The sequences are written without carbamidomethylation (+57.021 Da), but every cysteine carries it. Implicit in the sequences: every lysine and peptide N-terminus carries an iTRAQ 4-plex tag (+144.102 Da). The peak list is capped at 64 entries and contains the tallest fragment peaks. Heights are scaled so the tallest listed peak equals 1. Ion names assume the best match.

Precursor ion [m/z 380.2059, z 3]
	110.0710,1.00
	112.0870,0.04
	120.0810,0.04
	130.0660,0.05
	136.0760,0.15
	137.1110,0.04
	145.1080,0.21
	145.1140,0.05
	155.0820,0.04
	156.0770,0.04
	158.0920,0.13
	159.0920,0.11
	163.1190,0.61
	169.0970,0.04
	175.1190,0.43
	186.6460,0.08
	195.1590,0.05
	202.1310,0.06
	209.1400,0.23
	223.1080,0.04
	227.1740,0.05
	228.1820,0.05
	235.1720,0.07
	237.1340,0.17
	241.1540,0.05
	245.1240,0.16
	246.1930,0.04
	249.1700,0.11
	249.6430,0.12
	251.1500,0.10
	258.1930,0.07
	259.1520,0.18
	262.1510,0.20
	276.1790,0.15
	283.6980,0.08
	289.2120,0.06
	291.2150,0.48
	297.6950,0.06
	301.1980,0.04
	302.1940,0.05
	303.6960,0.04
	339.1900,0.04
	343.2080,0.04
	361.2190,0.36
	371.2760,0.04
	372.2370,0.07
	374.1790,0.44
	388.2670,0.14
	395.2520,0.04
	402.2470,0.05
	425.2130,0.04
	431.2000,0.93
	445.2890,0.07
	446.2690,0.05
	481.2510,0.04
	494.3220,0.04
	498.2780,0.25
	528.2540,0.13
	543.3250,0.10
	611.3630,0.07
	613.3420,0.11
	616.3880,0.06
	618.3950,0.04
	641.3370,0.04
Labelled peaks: y1 +R at 175.12 | y2 +S at 262.15 | y3 +V at 361.22 | y4 +H at 498.28 | y4^2 at 249.64 | y5 +L at 611.36 | b1 +G at 202.13 | b2 +G at 259.15 | b3 +D at 374.18 | b4 +G at 431.20 | b5 +P at 528.25 | b6 +L at 641.34 | y1-17 at 158.09 | y2-17 at 245.12 | y3-18 at 343.21 | y4-17 at 481.25 | a6 at 613.34 | int GP at 155.08 | int HV-28 at 209.14 | int HV at 237.13 | int LH at 251.15 | H immonium at 110.07 | R-17 immonium at 112.09 | intact tag at 145.11
Peptide: GGDGPLHVSR - near certain
Theoretical neutral mass: 1137.6013 Da
Precursor error: -4.7 ppm
Intensity explained: 61%
Bonds covered: 9 of 9
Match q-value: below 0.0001
Protein's organism: Mus musculus

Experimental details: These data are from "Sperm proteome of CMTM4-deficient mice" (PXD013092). The sample derives from Mus musculus. Sample conditions: material: sperm; itraq mix: Cmtm4 knockout and wild type. Protease used: trypsin. Acquisition instrument: Q Exactive.